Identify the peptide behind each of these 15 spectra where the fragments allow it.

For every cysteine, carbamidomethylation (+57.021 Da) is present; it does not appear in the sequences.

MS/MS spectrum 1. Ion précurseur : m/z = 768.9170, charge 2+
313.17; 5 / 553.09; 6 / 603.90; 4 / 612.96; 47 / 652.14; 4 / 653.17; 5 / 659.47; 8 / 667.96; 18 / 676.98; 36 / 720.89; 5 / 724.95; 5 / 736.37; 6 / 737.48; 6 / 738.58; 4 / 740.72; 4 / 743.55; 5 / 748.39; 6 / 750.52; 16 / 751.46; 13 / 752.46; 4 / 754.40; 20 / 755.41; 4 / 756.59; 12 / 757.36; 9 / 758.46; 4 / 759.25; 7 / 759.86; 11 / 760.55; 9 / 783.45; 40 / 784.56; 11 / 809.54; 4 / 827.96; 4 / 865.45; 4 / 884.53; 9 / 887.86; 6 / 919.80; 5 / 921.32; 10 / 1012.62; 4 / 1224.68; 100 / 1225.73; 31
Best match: LAQPDQTPPTDLLK, 90%
Elemental formula: C68H113N17O23
Bonds covered: 5 of 13
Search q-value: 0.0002
Measured neutral mass: 1535.819 Da
Residues the ladder does not order: L1-A2, P4-D5, P8-K14
Assignments:
1224.68  y(11)
612.96  y(11)^2
783.45  y(7)
676.98  y(12)^2
1225.73  y(11) isotope
754.40  b(7)
667.96  y(12)-H2O^2
759.86  p-H2O^2
784.56  y(7) isotope
884.53  y(8)
736.37  b(7)-H2O
313.17  b(3)
1012.62  y(9)
755.41  b(7) isotope
603.90  y(11)-H2O^2

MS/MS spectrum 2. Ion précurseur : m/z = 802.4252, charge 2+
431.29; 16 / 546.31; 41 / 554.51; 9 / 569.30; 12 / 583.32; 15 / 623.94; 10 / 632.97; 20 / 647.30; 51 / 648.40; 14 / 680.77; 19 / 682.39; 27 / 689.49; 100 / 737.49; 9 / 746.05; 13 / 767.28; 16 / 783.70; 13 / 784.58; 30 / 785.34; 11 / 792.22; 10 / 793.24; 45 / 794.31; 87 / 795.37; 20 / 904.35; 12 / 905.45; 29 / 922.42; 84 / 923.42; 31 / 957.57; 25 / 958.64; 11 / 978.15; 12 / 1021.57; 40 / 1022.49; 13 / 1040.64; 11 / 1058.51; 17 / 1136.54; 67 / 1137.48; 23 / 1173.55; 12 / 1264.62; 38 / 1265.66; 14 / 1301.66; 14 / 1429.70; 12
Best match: ILLQDVQFTDQQR, 99%
Elemental formula: C70H114N20O23
Bonds covered: 12 of 12
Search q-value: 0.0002
Measured neutral mass: 1602.836 Da
Residues the ladder does not order: none
Assignments:
689.49  y(11)^2
794.31  y(6)
922.42  y(7)
1136.54  y(9)
647.30  y(5)
793.24  p-H2O^2
546.31  y(4)
1021.57  y(8)
1264.62  y(10)
923.42  y(7) isotope
905.45  y(7)-NH3
682.39  b(6)
957.57  b(8)
1137.48  y(9) isotope
795.37  y(6) isotope
632.97  y(10)^2
1058.51  b(9)
431.29  y(3)
583.32  b(5)
1265.66  y(10) isotope
648.40  y(5) isotope
1301.66  b(11)
1022.49  y(8) isotope
746.05  y(12)^2
1173.55  b(10)
904.35  y(7)-H2O
1429.70  b(12)
1040.64  b(9)-H2O
958.64  b(8) isotope
623.94  y(10)-H2O^2

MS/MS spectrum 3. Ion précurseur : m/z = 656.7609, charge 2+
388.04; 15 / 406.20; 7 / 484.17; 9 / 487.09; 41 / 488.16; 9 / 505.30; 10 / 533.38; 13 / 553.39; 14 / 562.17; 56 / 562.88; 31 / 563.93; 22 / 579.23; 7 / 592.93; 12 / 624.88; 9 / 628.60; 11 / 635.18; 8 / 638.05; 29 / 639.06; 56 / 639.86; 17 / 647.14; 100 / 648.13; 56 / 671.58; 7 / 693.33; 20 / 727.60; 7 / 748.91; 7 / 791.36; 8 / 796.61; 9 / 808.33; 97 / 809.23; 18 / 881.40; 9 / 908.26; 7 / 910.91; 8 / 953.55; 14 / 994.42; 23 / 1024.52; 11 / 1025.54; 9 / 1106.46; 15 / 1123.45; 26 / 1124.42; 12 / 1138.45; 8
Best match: [Acetyl]-M[Oxidation]ESVDNM[Oxidation]QER, 99%
Elemental formula: C49H81N15O23S2
Bonds covered: 8 of 9
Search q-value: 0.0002
Measured neutral mass: 1311.507 Da
Residues the ladder does not order: Q8-E9
Assignments:
808.33  y(6)
562.17  y(9)^2
1123.45  y(9)
994.42  y(8)
693.33  y(5)
809.23  y(6) isotope
388.04  b(3)-H2O
1106.46  y(9)-NH3
553.39  y(9)-H2O^2
1124.42  y(9) isotope
505.30  b(4)
881.40  b(7)
791.36  y(6)-NH3
1138.45  b(9)
406.20  b(3)
579.23  y(4)

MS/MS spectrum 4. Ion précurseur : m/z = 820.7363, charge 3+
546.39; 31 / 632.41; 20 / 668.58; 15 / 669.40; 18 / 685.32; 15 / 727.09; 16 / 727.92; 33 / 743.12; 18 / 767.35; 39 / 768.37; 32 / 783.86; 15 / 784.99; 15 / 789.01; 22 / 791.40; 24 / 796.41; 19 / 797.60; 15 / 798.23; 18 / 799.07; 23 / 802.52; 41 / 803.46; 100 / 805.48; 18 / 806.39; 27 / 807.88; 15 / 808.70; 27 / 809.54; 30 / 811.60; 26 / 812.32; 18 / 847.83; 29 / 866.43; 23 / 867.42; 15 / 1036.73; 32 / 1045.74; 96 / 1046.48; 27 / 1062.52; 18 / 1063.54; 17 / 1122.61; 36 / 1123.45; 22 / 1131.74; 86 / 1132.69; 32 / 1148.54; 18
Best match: VVGDPFKPEVEDGPQVDETQFK, 90%
Elemental formula: C110H166N26O38
Bonds covered: 7 of 21
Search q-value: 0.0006
Measured neutral mass: 2459.187 Da
Residues the ladder does not order: G3-D4, P5-E11, P14-Q15, D17-K22
Assignments:
1045.74  y(18)^2
1131.74  y(20)^2
767.35  y(6)
546.39  y(9)^2
847.83  b(16)^2
866.43  y(7)
789.01  b(15)-H2O^2
632.41  y(11)^2
1148.54  y(10)
798.23  b(15)^2
867.42  y(7) isotope
685.32  b(13)^2

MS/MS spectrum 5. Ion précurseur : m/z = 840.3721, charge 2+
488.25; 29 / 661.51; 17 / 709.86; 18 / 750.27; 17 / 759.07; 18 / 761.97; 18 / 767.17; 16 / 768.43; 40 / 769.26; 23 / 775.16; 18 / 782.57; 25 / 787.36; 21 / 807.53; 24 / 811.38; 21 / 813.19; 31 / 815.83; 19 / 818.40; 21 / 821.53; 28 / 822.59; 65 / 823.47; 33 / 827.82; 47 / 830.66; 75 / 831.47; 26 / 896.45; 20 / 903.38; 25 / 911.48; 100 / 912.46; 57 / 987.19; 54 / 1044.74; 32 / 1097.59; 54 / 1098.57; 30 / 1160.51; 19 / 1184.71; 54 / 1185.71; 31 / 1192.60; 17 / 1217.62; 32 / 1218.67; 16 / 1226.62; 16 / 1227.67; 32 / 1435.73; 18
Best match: DTFVGTYNYMSPER, 90%
Elemental formula: C74H106N18O25S
Bonds covered: 5 of 13
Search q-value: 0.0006
Measured neutral mass: 1678.730 Da
Residues the ladder does not order: D1-V4, T6-Y7, Y9-M10, S11-R14
Assignments:
1217.62  y(10)
488.25  y(4)
782.57  y(6)
896.45  y(7)
1160.51  y(9)
1192.60  b(10)
1218.67  y(10) isotope

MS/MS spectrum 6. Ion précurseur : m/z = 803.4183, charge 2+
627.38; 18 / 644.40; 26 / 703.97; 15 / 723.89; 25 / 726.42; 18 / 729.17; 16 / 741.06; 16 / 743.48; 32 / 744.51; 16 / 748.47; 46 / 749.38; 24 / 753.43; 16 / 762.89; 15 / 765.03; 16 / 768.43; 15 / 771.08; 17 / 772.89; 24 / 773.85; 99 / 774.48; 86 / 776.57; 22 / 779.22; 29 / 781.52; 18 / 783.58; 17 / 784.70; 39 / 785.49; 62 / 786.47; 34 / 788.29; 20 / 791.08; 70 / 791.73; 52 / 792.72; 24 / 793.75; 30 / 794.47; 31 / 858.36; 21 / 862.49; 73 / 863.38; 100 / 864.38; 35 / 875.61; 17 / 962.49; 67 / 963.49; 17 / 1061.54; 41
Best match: VNAM[Oxidation]LVVDPYNNLK, 90%
Elemental formula: C71H116N18O22S
Bonds covered: 4 of 13
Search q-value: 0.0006
Measured neutral mass: 1604.822 Da
Residues the ladder does not order: V1-L5, P9-K14
Assignments:
863.38  y(7)
962.49  y(8)
748.47  y(6)
1061.54  y(9)
864.38  y(7) isotope
743.48  b(7)
794.47  p-H2O^2
644.40  b(6)
749.38  y(6) isotope
858.36  b(8)
726.42  b(7)-NH3
627.38  b(6)-NH3
963.49  y(8) isotope
744.51  b(7) isotope

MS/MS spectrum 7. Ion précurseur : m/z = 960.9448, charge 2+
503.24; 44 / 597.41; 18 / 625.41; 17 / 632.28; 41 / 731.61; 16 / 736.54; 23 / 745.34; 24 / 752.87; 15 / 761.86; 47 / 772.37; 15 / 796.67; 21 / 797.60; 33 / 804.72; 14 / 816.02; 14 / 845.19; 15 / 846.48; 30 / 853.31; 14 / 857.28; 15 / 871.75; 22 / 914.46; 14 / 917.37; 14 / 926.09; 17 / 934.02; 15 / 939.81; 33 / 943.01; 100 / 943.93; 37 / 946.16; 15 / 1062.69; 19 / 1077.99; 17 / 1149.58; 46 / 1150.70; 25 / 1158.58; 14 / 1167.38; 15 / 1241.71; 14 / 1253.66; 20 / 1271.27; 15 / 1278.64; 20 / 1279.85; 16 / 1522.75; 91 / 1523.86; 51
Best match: EPTAPFESTDTLEGPSSR, 99%
Elemental formula: C81H125N21O33
Bonds covered: 9 of 17
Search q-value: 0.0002
Measured neutral mass: 1919.875 Da
Residues the ladder does not order: E1-T3, P5-F6, T9-D10, G14-R18
Assignments:
1522.75  y(14)
1523.86  y(14) isotope
761.86  y(14)^2
1149.58  y(11)
503.24  y(5)
632.28  y(6)
797.60  y(15)^2
846.48  y(8)
1150.70  y(11) isotope
745.34  y(7)
1278.64  y(12)
1062.69  y(10)
625.41  b(6)-H2O
772.37  b(7)
752.87  y(14)-H2O^2
1158.58  b(11)-H2O

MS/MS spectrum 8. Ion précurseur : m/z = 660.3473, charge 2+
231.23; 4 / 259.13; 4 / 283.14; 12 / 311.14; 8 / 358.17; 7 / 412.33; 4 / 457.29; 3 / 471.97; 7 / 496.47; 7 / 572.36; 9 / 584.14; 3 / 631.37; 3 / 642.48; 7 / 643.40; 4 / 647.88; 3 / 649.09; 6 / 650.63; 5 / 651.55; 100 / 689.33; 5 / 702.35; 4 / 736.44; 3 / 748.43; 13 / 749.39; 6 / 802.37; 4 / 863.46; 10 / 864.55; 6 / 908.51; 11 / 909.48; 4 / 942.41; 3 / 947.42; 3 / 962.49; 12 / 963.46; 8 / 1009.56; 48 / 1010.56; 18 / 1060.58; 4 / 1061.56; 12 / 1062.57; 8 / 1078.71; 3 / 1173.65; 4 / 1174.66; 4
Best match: FYTGDSYIILK, 99%
Elemental formula: C64H94N12O18
Bonds covered: 6 of 10
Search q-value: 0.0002
Measured neutral mass: 1318.680 Da
Residues the ladder does not order: F1-Y2, G4-D5, S6-I8
Assignments:
651.55  p-H2O^2
1009.56  y(9)
1010.56  y(9) isotope
283.14  a(2)
908.51  y(8)
311.14  b(2)
909.48  y(8) isotope
1060.58  b(9)
412.33  b(3)
1173.65  b(10)
631.37  y(5)-H2O
736.44  y(6)
947.42  b(8)
584.14  b(5)

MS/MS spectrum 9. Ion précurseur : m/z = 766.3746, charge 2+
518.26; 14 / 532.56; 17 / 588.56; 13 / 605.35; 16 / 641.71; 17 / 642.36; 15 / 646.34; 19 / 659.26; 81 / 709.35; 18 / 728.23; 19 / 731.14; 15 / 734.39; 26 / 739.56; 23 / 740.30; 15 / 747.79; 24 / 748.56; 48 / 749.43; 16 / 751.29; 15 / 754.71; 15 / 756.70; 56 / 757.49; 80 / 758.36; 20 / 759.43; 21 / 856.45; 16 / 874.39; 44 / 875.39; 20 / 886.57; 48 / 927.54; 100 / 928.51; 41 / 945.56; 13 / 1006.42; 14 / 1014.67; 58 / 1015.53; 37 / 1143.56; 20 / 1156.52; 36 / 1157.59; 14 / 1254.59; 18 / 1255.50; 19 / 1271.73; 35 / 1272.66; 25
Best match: LM[Oxidation]QESPALNDIER, 99%
Elemental formula: C63H106N18O24S
Bonds covered: 6 of 12
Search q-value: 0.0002
Measured neutral mass: 1530.735 Da
Residues the ladder does not order: L1-M2, P6-A7, N9-R13
Assignments:
927.54  y(8)
757.49  p-H2O^2
1014.67  y(9)
886.57  b(8)
928.51  y(8) isotope
1015.53  y(9) isotope
1271.73  y(11)
1272.66  y(11) isotope
759.43  y(6)
1143.56  y(10)
646.34  y(5)
605.35  b(5)
518.26  b(4)

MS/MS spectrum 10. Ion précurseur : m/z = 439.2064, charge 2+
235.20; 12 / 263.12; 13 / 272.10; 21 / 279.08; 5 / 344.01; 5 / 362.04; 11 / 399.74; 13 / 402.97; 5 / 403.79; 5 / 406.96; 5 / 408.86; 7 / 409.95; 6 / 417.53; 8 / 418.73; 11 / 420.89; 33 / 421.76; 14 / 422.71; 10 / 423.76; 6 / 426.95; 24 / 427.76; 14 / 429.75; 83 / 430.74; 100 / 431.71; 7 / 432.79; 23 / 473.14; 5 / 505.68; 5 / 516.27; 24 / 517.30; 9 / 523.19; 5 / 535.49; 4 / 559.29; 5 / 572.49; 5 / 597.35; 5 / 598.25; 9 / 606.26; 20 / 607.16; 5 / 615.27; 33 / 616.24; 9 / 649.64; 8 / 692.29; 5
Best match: DFVEDPR, 85%
Elemental formula: C38H56N10O14
Bonds covered: 3 of 6
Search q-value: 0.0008
Measured neutral mass: 876.398 Da
Residues the ladder does not order: D1-F2, E4-D5, P6-R7
Assignments:
429.75  p-H2O^2
615.27  y(5)
516.27  y(4)
272.10  y(2)
606.26  b(5)
263.12  b(2)
235.20  a(2)
362.04  b(3)
517.30  y(4) isotope
616.24  y(5) isotope
598.25  y(5)-NH3
597.35  y(5)-H2O
607.16  b(5) isotope
473.14  b(4)-H2O

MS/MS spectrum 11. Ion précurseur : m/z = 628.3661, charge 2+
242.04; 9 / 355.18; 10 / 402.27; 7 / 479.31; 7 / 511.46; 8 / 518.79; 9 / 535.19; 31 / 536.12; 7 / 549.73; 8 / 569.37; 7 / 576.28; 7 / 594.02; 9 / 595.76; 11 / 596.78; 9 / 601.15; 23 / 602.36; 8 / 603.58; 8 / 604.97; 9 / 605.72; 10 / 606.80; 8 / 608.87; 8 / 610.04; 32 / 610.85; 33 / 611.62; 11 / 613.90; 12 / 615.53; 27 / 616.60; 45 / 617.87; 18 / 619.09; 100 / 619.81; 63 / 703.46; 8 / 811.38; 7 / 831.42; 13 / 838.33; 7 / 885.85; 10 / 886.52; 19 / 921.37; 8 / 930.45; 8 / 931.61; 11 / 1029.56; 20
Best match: ILVVQEATGPTK, 90%
Elemental formula: C56H98N14O18
Bonds covered: 5 of 11
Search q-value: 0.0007
Measured neutral mass: 1254.718 Da
Residues the ladder does not order: E6-T8, G9-K12
Assignments:
619.09  p-H2O^2
535.19  b(5)-H2O
1029.56  y(10)
831.42  y(8)
703.46  y(7)
930.45  y(9)
402.27  y(4)
536.12  b(5)-H2O isotope

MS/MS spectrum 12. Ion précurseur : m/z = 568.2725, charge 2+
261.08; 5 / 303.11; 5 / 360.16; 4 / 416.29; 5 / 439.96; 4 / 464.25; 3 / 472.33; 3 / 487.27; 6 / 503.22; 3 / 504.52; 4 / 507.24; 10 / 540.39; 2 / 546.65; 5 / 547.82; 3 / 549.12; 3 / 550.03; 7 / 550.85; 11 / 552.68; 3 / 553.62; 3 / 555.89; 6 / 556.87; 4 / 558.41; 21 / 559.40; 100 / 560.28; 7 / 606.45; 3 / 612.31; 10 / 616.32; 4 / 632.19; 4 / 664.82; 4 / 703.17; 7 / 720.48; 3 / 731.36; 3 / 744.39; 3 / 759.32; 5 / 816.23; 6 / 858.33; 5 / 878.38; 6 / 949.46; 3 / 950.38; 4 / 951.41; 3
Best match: QEFDEALQR, 99%
Elemental formula: C48H74N14O18
Bonds covered: 6 of 8
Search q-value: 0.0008
Measured neutral mass: 1134.530 Da
Residues the ladder does not order: Q1-E2, Q8-R9
Assignments:
559.40  p-H2O^2
703.17  b(6)-NH3
878.38  y(7)
816.23  b(7)-NH3
487.27  y(4)
416.29  y(3)
303.11  y(2)
616.32  y(5)
632.19  b(5)-NH3
731.36  y(6)
503.22  b(4)-NH3

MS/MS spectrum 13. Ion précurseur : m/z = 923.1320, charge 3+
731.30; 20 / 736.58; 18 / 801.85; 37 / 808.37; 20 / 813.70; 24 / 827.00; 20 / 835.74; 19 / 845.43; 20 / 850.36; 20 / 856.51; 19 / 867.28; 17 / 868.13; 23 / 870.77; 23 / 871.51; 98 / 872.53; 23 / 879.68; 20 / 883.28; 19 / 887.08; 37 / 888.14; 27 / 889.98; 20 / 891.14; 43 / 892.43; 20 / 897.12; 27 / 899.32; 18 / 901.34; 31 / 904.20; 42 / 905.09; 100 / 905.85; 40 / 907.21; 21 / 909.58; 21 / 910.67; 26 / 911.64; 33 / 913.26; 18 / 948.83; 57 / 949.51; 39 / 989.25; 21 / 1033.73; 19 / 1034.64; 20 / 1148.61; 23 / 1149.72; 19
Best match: SLAAQVEQEHLDQGLNYPPFQNIR, 60%
Measured neutral mass: 2766.374 Da
Assignments:
871.51  y(7)
948.83  b(17)^2
1148.61  y(9)
872.53  y(7) isotope
1034.64  y(8)
1149.72  y(9) isotope

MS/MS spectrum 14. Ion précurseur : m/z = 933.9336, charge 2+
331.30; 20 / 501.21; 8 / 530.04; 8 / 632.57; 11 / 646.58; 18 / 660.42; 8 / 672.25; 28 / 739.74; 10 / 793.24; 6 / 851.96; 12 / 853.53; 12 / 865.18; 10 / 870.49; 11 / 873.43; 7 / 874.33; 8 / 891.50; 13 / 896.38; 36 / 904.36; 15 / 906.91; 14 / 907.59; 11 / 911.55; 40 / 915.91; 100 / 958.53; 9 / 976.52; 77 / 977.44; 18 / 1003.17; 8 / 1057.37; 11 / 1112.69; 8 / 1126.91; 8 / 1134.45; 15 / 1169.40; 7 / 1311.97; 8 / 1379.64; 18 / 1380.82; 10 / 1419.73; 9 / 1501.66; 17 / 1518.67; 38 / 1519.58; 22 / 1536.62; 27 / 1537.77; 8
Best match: ETEQSGTGTPSSTSSVPSK, 90%
Elemental formula: C74H123N21O35
Bonds covered: 4 of 18
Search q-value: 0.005
Measured neutral mass: 1865.853 Da
Residues the ladder does not order: E1-Q4, S5-T7, G8-T9, P10-V16, P17-K19
Assignments:
976.52  y(10)
1518.67  b(16)-H2O
1536.62  b(16)
1519.58  b(16)-H2O isotope
331.30  y(3)
1379.64  y(15)
977.44  y(10) isotope
1134.45  y(12)
891.50  b(9)
1057.37  b(11)-H2O
1380.82  y(15) isotope
958.53  y(10)-H2O
1419.73  b(15)-H2O
874.33  b(9)-NH3
1537.77  b(16) isotope
873.43  b(9)-H2O

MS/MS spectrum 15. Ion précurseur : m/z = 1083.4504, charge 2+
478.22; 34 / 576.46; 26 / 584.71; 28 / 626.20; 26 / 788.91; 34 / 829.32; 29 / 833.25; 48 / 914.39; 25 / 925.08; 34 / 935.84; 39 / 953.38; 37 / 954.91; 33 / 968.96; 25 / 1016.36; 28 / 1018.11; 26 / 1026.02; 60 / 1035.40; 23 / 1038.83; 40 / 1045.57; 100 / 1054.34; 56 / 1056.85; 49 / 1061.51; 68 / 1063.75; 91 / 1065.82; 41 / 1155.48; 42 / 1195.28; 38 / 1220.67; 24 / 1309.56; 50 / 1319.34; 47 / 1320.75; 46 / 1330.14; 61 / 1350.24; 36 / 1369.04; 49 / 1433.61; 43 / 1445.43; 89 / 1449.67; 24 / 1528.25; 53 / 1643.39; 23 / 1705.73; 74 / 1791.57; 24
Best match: DEEESKEEENNQEDSLNK, 90%
Elemental formula: C84H132N24O43
Bonds covered: 8 of 17
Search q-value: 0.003
Measured neutral mass: 2164.886 Da
Residues the ladder does not order: E2-S5, K6-E7, Q12-E13, S15-L16, N17-K18
Assignments:
1705.73  b(14)
1061.51  y(9)
1026.02  y(17)^2
833.25  y(7)
1319.34  y(11)
953.38  b(16)^2
788.91  y(13)^2
829.32  b(7)-H2O
576.46  y(5)

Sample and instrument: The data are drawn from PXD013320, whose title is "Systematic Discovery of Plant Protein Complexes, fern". Sample species: Ceratopteris richardii. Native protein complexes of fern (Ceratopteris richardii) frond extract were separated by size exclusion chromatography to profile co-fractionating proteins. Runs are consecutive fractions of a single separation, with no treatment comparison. Cleaved with trypsin. Instrument of acquisition: Orbitrap Fusion. Low-resolution MS/MS; allow 0.5 m/z on fragment masses.